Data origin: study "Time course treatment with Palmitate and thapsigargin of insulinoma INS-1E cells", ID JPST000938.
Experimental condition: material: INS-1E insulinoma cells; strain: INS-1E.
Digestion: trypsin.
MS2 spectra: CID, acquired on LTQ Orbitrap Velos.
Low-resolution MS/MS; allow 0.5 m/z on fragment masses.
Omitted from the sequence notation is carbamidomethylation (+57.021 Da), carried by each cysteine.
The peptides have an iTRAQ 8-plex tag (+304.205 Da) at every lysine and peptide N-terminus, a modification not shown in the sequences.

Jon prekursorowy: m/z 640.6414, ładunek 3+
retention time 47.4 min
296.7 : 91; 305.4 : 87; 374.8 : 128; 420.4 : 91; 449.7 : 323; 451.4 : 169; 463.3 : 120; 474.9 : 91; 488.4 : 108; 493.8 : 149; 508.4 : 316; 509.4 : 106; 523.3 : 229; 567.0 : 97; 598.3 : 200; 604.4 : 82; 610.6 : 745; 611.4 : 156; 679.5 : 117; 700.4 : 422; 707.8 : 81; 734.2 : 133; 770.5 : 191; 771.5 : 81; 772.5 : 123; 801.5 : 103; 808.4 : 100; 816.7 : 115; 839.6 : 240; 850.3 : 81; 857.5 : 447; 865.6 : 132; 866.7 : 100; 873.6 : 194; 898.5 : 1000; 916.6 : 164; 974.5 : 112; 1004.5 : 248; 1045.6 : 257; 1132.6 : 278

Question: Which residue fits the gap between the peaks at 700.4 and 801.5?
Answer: The separation is 101.1, consistent with threonine (T) at residue mass 101.0.

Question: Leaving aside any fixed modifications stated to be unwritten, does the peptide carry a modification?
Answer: No.

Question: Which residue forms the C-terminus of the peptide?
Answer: Arginine (R).

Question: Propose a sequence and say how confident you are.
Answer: GTFCSFDTPDEAIR
Est. probability: 99%
Lower-ranked matches: none

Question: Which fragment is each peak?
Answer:
mz,ion
610.6,b8^2+ or b3
857.5,b5
700.4,y6
1132.6,y10-H2O
1045.6,y9-H2O
1004.5,b6
839.6,b5-H2O
523.3,y9-H2O^2+
873.6,b13^2+
770.5,b4
916.6,y8
772.5,b11-H2O^2+
463.3,b2
488.4,y4
801.5,y7
567.0,y10-H2O^2+
771.5,b4 M+1